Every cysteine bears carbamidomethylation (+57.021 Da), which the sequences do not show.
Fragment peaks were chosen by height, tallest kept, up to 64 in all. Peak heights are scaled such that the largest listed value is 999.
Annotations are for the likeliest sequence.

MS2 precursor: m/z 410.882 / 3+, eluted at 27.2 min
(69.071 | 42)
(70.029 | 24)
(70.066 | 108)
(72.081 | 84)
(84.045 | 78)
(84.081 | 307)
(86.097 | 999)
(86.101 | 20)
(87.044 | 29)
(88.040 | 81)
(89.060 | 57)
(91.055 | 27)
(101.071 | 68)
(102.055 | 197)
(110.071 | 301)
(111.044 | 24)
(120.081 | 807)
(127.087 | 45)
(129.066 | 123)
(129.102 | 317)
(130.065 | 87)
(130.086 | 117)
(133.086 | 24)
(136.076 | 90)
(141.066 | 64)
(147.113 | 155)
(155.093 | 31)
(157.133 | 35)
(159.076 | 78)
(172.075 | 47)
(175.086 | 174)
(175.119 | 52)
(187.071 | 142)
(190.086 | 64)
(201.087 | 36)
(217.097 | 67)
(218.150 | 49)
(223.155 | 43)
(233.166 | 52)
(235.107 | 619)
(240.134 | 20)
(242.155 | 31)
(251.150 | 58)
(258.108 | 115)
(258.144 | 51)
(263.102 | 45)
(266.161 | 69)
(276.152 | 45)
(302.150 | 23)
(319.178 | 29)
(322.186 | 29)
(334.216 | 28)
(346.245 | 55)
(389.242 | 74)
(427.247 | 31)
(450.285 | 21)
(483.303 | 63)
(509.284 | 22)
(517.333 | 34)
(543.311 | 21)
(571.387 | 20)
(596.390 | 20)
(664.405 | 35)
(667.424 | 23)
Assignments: 70.066 -> imm P | 72.081 -> imm V | 84.081 -> imm K-NH3 | 86.097 -> imm L/I | 88.040 -> a1 | 110.071 -> imm H | 129.102 -> y1-H2O | 130.086 -> y1-NH3 | 136.076 -> imm Y | 147.113 -> y1 | 218.150 -> y2 | 242.155 -> y4^2+ | 346.245 -> y3 | 450.285 -> int(IHKA) | 483.303 -> y4 | 596.390 -> y5
Candidate peptides: {"DVYCPIHKAK": "firm"}
Molecular formula: C55H87N15O15S
Theoretical neutral mass: 1229.6227 Da
Matched intensity: 42%
Order not fixed by the main ion series: D1-P5

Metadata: Digestion: trypsin. Fragmentation used: HCD.